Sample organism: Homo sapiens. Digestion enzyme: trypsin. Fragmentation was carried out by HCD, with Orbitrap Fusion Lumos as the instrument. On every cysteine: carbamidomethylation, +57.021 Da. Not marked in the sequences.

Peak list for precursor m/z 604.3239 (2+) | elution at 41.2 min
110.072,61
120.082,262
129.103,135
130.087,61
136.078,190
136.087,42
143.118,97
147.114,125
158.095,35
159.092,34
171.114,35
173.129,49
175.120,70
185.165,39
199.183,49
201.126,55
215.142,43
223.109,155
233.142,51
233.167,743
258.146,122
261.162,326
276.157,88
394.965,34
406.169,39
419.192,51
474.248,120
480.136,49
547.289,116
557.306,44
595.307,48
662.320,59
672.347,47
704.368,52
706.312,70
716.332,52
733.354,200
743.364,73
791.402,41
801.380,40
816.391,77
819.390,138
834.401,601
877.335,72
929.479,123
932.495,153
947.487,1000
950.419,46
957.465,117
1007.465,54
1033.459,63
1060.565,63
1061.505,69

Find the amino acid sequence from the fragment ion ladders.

The precursor sits at m/z 604.3239 with charge 2+, so the neutral mass is 1206.633 Da.

y series | from C-terminus | start H2O + H+ (19.018):
y1 147.114: +128.096 = K
y2 276.157: +129.043 = E
y4 547.289: +271.132 = a gap that may be D + R (this step gives no order)
y5 662.320: +115.031 = D
y6 733.354: +71.034 = A
y7 834.401: +101.047 = T
y8 947.487: +113.086 = L/I
y9 1060.565: +113.078 = L/I
From the final y ion to the full peptide (MH+): 147.08 = F

The b series goes from the N-terminus, and its starting value is a proton (1.007):
b2 261.162: +260.155 = a gap that may be F + L/I (this step gives no order)
b? 932.495: +671.333 = unidentified residues
From the last b ion to the whole peptide (MH+, less water): 257.13 = a gap that may be A + W, or E + K, or R + T (this step gives no order)

So far the sequence reads FLLTAD[271.132]EK, with masses in place of the unread parts. L = Leu or Ile.

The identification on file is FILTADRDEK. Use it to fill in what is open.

- RD: calculated 271.128, observed 271.132
Whole peptide: calculated 1206.624 Da, measured 1206.633.

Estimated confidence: high, 99%
Identified fragments:
- imm. F, 120.08
- y1-H2O, 129.10
- y1-NH3, 130.09
- y1, 147.11
- internal LT, 215.14
- a2, 233.17
- y2-H2O, 258.15
- b2, 261.16
- y2, 276.16
- y8++, 474.25
- y4, 547.29
- y5, 662.32
- y6-NH3, 716.33
- y6, 733.35
- y7-H2O, 816.39
- y7, 834.40
- y8-H2O, 929.48
- b8, 932.50
- y8, 947.49
- y9, 1060.57